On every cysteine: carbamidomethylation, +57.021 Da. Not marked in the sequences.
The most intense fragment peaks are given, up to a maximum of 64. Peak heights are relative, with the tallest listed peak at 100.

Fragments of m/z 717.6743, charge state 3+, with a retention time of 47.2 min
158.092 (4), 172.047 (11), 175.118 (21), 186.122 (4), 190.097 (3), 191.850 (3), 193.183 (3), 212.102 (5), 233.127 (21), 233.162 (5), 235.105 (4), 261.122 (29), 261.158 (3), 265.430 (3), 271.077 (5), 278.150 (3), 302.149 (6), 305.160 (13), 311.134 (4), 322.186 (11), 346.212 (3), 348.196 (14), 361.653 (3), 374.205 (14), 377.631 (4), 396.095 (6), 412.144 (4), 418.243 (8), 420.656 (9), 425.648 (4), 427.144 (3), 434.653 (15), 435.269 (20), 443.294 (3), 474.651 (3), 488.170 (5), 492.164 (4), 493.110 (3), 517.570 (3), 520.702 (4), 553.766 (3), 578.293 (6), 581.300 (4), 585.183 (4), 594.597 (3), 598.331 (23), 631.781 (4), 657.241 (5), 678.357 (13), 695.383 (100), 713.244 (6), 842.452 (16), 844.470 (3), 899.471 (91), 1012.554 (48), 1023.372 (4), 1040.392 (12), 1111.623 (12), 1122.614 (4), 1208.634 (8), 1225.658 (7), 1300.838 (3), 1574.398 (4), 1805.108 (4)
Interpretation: SDFPNQVNNVLGFPYIFR + an aluminium ion in place of three protons (+23.958 Da) (site open) (probable, 90%)
Peak labels: 175.118 [y1], 322.186 [y2], 435.269 [y3], 598.331 [y4], 695.383 [y5], 348.196 [y5(2+)], 842.452 [y6], 899.471 [y7], 1012.554 [y8], 1111.623 [y9], 1225.658 [y10], 585.183 [b5], 713.244 [b6], 1040.392 [b9], 158.092 [y1-17], 305.160 [y2-17], 418.243 [y3-17], 581.300 [y4-17], 678.357 [y5-17], 1208.634 [y10-17], 1023.372 [b9-17], 212.102 [internal PN], 233.127 [internal PY-28], 233.162 [internal IF-28], 261.122 [internal PY], 261.158 [internal IF], 302.149 [internal GFP], 374.205 [internal PYI]

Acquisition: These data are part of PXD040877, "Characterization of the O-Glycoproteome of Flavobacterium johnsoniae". Material from Flavobacterium johnsoniae UW101 was analysed. Experimental condition: strain: UW101; material: soluble fraction; extract: SDS-PAGE gel bands, trypsin digest. The digestion used trypsin. Data acquired on Orbitrap Fusion Lumos.